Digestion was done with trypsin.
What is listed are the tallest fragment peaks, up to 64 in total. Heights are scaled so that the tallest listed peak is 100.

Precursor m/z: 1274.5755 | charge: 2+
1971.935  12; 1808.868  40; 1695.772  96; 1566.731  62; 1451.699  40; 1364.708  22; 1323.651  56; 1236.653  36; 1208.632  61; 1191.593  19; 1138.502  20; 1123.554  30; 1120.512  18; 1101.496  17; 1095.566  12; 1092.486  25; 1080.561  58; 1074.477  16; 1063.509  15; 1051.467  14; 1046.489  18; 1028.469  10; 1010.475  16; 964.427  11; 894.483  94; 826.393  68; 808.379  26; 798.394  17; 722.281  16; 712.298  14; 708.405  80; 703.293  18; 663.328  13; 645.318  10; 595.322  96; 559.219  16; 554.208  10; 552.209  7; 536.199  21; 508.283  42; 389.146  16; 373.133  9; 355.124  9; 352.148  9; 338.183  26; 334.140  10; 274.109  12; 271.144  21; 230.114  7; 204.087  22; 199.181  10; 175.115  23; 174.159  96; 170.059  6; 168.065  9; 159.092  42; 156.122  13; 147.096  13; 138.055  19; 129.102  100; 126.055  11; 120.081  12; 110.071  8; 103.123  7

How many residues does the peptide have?
Length: 20 residues.

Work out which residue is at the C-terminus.
The residue is arginine (R).

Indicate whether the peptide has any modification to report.
Modifications to report: none.

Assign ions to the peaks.
338.18 (y2 +YR) | 508.28 (y4 +GI) | 595.32 (y5 +S) | 708.41 (y6 +L) | 894.48 (y7 +W) | 1080.56 (y8 +W) | 1208.63 (y9 +Q) | 1323.65 (y10 +D) | 1451.70 (y11 +Q) | 1566.73 (y12 +D) | 1695.77 (y13 +E) | 1808.87 (y14 +I) | 1971.94 (y15 +Y) | 389.15 (b3 +WSD) | 1191.59 (y9-NH3) | 1028.47 (y16-NH3++) | 559.22 (b5-H2O) | 722.28 (b6-H2O) | 334.14 (internal STY-H2O) | 352.15 (internal STY) | 355.12 (internal EDQ-H2O) | 373.13 (internal EDQ) | 159.09 (imm W)

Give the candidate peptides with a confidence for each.
1) WSDSTYIEDQDQWWLSGIYR: 99%

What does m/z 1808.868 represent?
The annotation at m/z 1808.868 is y14, which stands for the last 14 residues (IEDQDQWWLSGIYR), charge 1+.

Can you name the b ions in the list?
b3.